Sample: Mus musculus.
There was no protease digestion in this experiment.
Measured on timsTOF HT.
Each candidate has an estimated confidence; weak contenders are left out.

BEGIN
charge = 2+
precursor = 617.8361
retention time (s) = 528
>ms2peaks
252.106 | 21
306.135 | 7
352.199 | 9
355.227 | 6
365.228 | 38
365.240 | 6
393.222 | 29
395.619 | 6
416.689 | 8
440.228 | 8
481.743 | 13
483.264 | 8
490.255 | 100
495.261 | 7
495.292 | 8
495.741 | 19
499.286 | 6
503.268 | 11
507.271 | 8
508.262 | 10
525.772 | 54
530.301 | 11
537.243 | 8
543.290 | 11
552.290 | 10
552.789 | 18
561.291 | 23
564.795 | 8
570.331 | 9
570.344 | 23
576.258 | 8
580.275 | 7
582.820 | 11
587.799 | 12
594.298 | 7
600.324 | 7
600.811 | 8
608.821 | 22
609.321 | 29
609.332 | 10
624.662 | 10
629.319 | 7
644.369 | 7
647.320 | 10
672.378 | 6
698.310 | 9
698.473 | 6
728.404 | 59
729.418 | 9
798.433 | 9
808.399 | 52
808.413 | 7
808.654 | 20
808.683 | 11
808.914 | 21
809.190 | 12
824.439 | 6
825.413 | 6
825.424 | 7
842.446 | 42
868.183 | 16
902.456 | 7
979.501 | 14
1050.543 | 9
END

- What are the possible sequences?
  ALAHNGTPRNAI, probability 99%

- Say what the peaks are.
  {"internal-HN": 252.106, "a(4)": 365.228, "b(4)": 393.222, "y(9)-NH3^2": 481.743, "y(9)^2": 490.255, "b(5)": 507.271, "b(10)-NH3^2": 508.262, "y(10)^2": 525.772, "b(11)-H2O^2": 543.290, "b(11)^2": 552.290, "y(5)": 570.331, "precursor-H2O^2": 608.821, "precursor-NH3^2": 609.321, "b(7)-H2O": 647.320, "y(7)": 728.404, "y(8)-H2O": 824.439, "y(8)-NH3": 825.424, "y(8)": 842.446, "y(9)": 979.501, "y(10)": 1050.543}